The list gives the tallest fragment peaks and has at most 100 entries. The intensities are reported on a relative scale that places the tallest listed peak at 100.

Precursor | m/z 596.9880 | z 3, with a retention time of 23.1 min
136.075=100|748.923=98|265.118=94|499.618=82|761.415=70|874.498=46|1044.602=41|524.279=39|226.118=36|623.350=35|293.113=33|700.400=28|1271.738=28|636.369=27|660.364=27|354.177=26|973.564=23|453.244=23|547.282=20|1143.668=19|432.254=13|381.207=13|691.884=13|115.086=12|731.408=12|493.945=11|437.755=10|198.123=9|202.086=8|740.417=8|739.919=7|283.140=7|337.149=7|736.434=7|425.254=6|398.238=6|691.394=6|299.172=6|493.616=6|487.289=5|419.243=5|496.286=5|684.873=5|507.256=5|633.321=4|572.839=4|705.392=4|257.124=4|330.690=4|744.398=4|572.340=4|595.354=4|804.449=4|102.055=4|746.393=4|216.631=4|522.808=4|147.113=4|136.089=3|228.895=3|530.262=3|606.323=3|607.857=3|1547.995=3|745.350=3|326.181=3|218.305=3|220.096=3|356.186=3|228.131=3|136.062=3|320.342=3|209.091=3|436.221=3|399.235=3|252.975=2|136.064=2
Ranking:
1. YEPQGAVAVITIDREK 99%
Mods: none
Bonds covered: 13 of 15
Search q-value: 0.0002
Protein: short-chain-enoyl-CoA hydratase (CPZ25_015200, A0A4P9CAJ7)
Location: 6-21
Organism: Eubacterium maltosivorans
Stretches of unproven order: Y1-E2, R14-E15
Peak identities: 102.055 is E immonium; 136.075 is Y immonium; 147.113 is y1; 198.123 is int(PQ-CO); 216.631 is y3++; 226.118 is int(PQ); 257.124 is int(QGA); 265.118 is a2; 283.140 is int(PQG); 293.113 is b2; 299.172 is int(GAVA); 330.690 is y5++; 354.177 is int(PQGA); 381.207 is y6++; 432.254 is y3; 437.755 is y7++; 453.244 is int(PQGAV); 487.289 is y8++; 499.618 is y14+++; 522.808 is y9++; 524.279 is int(PQGAVA); 547.282 is y4; 572.340 is y10++; 572.839 is y10++ 13C; 607.857 is y11++; 636.369 is y12++; 660.364 is y5; 691.394 is y13-H2O++; 691.884 is y13-NH3++; 700.400 is y13++; 739.919 is y14-H2O++; 740.417 is y14-NH3++; 745.350 is b7; 748.923 is y14++; 761.415 is y6; 874.498 is y7; 973.564 is y8; 1044.602 is y9; 1143.668 is y10; 1271.738 is y12

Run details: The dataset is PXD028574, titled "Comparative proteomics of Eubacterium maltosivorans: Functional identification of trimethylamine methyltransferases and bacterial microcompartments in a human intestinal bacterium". The biological source of the sample is Eubacterium maltosivorans. Conditions of this sample: material: cells; medium: basal medium with 2.5 g/L peptone and 2.5 g/L yeast extract; time: late exponential phase. The protease used was trypsin. Instrument = Orbitrap Exploris 480; fragmentation = HCD.